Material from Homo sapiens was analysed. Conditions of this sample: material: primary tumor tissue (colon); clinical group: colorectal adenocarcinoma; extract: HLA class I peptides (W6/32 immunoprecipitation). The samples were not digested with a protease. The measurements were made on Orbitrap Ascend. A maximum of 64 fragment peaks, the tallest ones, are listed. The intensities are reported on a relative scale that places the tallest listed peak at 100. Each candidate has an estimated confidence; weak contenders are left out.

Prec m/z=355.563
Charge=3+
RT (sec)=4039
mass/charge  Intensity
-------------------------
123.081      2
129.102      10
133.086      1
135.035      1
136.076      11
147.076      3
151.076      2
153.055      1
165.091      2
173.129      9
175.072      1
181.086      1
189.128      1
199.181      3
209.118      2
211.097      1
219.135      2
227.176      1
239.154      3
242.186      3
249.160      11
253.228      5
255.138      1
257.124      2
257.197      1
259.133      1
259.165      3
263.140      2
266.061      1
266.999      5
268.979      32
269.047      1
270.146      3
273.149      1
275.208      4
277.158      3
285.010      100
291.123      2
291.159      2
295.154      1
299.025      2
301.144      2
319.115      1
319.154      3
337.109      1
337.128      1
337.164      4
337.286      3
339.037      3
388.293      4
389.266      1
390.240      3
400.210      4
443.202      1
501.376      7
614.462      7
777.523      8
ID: SSLYIILKK
Posterior probability: 0.99
Molecular formula: C51H89N11O13 | Monoisotopic mass: 1063.6641 Da | Explained intensity: 21% | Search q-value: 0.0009 | From protein: Nuclear pore complex protein Nup205 (NUP205, Q92621) | Residues: 1394-1402 | Organism: Homo sapiens
Peak labels: y2 275.208; y3 388.293; y4 501.376; y5 614.462; y6 777.523; y6++ 389.266; b2 175.072; y1-H2O 129.102; y2-H2O 257.197; b3-H2O 270.146; a2 147.076; imm(Y) 136.076